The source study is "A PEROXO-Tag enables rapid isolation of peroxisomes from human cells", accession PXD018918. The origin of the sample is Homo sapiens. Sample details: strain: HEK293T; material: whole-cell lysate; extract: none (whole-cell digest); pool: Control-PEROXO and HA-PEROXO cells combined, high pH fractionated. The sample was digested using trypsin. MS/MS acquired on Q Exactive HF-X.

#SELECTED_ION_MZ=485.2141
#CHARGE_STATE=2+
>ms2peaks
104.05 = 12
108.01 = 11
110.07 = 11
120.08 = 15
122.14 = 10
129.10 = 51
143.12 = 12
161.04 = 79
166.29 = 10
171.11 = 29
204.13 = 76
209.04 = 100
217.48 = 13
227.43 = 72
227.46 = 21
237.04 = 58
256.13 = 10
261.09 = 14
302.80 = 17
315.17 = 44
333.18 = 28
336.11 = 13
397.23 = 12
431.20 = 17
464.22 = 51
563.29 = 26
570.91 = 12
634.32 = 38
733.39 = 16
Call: SC(+45.99)VAVMEGK 99%
PTMs: methylthio (MMTS) blocking on C2
Elemental formula: C38H68N10O13S3
Calculated monoisotopic mass: 968.4129 Da
Explained intensity: 67%
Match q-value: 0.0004
Protein's organism: Homo sapiens
Observed mass: 968.414 Da
Specificity: one end was not made by the enzyme
Assigned peaks: imm M = 104.05, y1-H2O = 129.10, VA-CO internal = 143.12, VA internal = 171.11, y2 = 204.13, a2 = 209.04, b2 = 237.04, ME internal = 261.09, y3-H2O = 315.17, y3 = 333.18, b3 = 336.11, AVME internal = 431.20, y4 = 464.22, y5 = 563.29, y6 = 634.32, y7 = 733.39